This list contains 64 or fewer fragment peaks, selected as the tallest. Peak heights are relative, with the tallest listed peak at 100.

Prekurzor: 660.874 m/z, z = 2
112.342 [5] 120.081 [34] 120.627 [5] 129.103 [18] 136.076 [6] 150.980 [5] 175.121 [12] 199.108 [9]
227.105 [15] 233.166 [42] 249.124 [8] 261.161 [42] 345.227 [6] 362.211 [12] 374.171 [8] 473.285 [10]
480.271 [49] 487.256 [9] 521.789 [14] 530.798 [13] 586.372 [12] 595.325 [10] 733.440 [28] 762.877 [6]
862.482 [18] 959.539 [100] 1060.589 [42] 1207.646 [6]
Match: IFTPEFLQGLR
Estimated confidence: 0.99
Elemental formula: C63H97N15O16; Share of listed intensity explained: 91%; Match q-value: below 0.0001; Source protein: Major facilitator superfamily transporter (DEACI_0284, A0A8S0W1P3); Protein positions: 225-235; Taxon: Acididesulfobacillus acetoxydans; Measured neutral mass: 1319.733 Da
Annotated peaks:
175.121 → y1
345.227 → y3
473.285 → y4
586.372 → y5
733.440 → y6
862.482 → y7
959.539 → y8
480.271 → y8++
1060.589 → y9
530.798 → y9++
1207.646 → y10
261.161 → b2
362.211 → b3
521.789 → y9-H2O++
595.325 → y10-H2O++
233.166 → a2
199.108 → TP internal
227.105 → PE internal
249.124 → FT internal
374.171 → PEF internal
487.256 → PEFL internal
120.081 → Imm-F

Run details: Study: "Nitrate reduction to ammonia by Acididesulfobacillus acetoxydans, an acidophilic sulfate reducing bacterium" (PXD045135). The sample material stems from Acididesulfobacillus acetoxydans. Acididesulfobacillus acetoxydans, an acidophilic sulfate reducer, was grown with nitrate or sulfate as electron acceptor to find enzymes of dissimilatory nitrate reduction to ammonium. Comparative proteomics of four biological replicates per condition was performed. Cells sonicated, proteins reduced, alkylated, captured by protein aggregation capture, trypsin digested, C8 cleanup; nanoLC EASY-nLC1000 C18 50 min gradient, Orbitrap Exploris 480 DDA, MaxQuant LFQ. Recorded for this sample: strain: DSM 29876; material: cells; medium: anoxic basal medium with glycerol and yeast extract; time: mid-exponential phase; treatment: nitrate as electron acceptor (20 mM nitrate). Proteins were proteolysed with trypsin. Instrument used: Orbitrap Exploris 480. Fragmentation used: HCD.